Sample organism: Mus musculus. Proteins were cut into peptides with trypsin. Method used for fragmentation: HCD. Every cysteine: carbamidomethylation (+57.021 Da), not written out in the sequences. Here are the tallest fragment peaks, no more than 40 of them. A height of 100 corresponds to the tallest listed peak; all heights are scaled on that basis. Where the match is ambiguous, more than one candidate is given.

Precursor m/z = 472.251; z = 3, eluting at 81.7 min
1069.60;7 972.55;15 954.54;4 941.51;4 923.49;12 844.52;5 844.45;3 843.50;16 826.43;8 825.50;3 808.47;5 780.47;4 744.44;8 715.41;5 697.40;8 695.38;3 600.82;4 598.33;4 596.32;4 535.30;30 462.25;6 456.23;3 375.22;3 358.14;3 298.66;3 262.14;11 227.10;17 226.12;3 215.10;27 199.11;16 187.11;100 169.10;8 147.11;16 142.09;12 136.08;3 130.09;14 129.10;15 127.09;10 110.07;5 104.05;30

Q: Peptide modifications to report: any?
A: Modifications to report: none.

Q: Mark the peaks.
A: 104.05 is imm M | 129.10 is y1-H2O+ | 130.09 is y1-NH3+ | 147.11 is y1+ | 187.11 is a2+ | 199.11 is int PE-CO | 215.10 is b2+ | 227.10 is int PE | 262.14 is y2+ | 358.14 is int MPE | 375.22 is y3+ | 535.30 is y9++ | 596.32 is int PEVNR | 600.82 is y10++ | 695.38 is int PEVNRV | 744.44 is y6+ | 825.50 is y7-H2O+ | 843.50 is y7+ | 954.54 is y8-H2O+ | 972.55 is y8+ | 1069.60 is y9+

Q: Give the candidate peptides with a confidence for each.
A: DVMPEVNRVLDK
Confidence: high, 99%

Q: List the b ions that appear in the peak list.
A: b2.